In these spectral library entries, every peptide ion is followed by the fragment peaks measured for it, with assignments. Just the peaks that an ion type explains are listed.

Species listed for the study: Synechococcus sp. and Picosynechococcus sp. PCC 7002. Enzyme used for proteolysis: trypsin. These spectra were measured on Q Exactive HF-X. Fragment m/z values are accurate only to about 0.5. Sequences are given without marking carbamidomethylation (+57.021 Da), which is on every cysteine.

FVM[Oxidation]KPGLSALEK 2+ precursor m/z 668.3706
276.35,9 <y2>
394.35,14 <b3>
545.50,40 <y10 2+>
717.44,6 <y7>
796.61,8 <y8-H2O>
814.48,100 <y8>
815.57,26 <y8 isotope>
942.56,17 <y9>
943.64,6 <y9 isotope>
1060.61,5 <b10>
1089.60,7 <y10>
1189.62,7 <b11>
Match probability: 99%

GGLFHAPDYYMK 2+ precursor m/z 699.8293
278.32,8 <y2>
441.42,9 <y3>
484.31,23 <a5>
512.47,100 <b5>
513.32,35 <b5 isotope>
583.41,76 <b6>
584.34,22 <b6 isotope>
586.30,23 <y4-H2O or y9 2+>
604.29,65 <y4>
605.31,18 <y4 isotope>
643.05,13 <y10 2+>
690.71,33 <p-H2O 2+>
795.49,45 <b8>
796.44,16 <b8 isotope>
816.48,100 <y6>
817.45,42 <y6 isotope>
887.50,95 <y7>
888.43,41 <y7 isotope>
958.48,10 <b9>
959.44,7 <b9 isotope>
1024.50,44 <y8>
1025.43,30 <y8 isotope>
1252.60,23 <b11>
1253.58,12 <b11 isotope>
Match probability: 99%